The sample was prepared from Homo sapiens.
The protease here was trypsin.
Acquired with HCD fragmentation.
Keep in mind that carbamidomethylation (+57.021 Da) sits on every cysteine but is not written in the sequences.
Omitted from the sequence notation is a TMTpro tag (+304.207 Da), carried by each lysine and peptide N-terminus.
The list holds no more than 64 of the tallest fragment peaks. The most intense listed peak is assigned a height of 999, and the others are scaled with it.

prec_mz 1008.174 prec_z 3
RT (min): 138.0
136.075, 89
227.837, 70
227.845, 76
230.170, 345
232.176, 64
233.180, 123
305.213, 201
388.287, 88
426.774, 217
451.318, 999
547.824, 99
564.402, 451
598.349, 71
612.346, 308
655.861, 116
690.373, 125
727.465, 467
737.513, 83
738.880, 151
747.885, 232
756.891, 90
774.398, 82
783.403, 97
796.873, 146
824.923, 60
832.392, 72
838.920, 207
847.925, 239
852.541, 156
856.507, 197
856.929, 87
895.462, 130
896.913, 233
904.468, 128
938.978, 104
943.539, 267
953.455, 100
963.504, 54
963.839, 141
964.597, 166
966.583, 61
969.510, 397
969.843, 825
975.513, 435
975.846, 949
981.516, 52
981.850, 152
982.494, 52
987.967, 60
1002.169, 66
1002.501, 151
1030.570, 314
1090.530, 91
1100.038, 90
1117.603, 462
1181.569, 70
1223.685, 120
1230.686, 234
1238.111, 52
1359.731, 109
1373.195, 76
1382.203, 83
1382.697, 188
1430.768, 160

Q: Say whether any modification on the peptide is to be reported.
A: Yes. What should be reported: phosphorylation on S7.

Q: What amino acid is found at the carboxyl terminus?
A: The residue is lysine (K).

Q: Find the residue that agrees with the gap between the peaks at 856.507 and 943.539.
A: Subtraction gives 87.032, which matches the residue mass of serine (S) (87.032).

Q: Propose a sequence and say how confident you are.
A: KDNQESS[+79.9663]DAELSSSEYIK
Confidence: strong, 90%
Also possible: KDNQES[+79.9663]SDAELSSSEYIK (very weak, 5%)

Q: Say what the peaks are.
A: 451.318 = y(1), 975.846 = p-H3PO4+++ isotope, 727.465 = y(3), 1117.603 = y(7), 564.402 = y(2), 975.513 = p-H3PO4+++, 1030.570 = y(6), 612.346 = b(5)++, 943.539 = y(5), 847.925 = b(10)-H3PO4++, 1230.686 = y(8), 896.913 = b(10)++, 747.885 = b(8)-H3PO4++, 426.774 = b(2)++, 305.213 = cleaved tag, 856.507 = y(4), 1430.768 = y(10), 852.541 = b(2), 1002.501 = p-NH3+++, 796.873 = b(8)++, 904.468 = b(11)-H3PO4++, 690.373 = b(7)-H3PO4++, 1223.685 = b(5), 655.861 = b(6)++, 1359.731 = y(9), 953.455 = b(11)++, 547.824 = b(4)++, 783.403 = b(9)-H3PO4++, 136.075 = imm Y, 737.513 = b(1), 832.392 = b(9)++, 1002.169 = p-H2O+++, 966.583 = b(3), 987.967 = b(12)-H2O++

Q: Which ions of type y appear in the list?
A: y1, y2, y3, y4, y5, y6, y7, y8, y9 and y10.